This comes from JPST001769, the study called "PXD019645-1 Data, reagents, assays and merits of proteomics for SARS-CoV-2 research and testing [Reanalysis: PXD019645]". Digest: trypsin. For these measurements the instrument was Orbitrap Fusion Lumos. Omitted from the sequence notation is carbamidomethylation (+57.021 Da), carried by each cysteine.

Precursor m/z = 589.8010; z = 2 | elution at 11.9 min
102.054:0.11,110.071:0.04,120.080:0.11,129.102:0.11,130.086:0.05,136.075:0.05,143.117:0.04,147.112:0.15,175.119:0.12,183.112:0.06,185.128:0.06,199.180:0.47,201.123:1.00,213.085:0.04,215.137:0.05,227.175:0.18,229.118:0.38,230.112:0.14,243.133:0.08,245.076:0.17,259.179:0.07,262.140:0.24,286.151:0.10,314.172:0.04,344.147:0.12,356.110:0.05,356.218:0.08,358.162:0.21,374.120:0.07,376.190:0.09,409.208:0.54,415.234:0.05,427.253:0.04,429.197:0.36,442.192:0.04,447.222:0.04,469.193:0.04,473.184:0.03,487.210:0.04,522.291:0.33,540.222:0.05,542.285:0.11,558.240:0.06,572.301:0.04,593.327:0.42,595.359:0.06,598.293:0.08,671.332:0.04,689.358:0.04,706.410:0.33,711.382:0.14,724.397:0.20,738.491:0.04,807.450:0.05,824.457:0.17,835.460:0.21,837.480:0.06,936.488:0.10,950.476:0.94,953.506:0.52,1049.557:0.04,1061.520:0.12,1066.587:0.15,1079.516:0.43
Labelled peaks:
mz,ion
147.112,y1
262.140,y2
409.208,y3
522.291,y4
593.327,y5
706.410,y6
835.460,y7
950.476,y8
1079.516,y9
229.118,b2
344.147,b3
473.184,b4
129.102,y1-H2O
130.086,y1-NH3
1061.520,y9-H2O
201.123,a2
185.128,int. LA
215.137,int. EL-CO
243.133,int. EL
245.076,int. ED
314.172,int. ELA
356.110,int. EDE-H2O
358.162,int. DEL
374.120,int. EDE
427.253,int. ELAL
429.197,int. DELA
447.222,int. ALFD
102.054,Imm-E
120.080,Imm-F
Putative IDs: {"VEDELALFDK": "almost certain"}
PTMs: none; Chemical formula: C53H83N11O19; Theoretical neutral mass: 1177.5867 Da; Precursor mass error: +0.7 ppm; Matched intensity: 65%; Cleavages seen: 9 of 9; Measured neutral mass: 1177.587 Da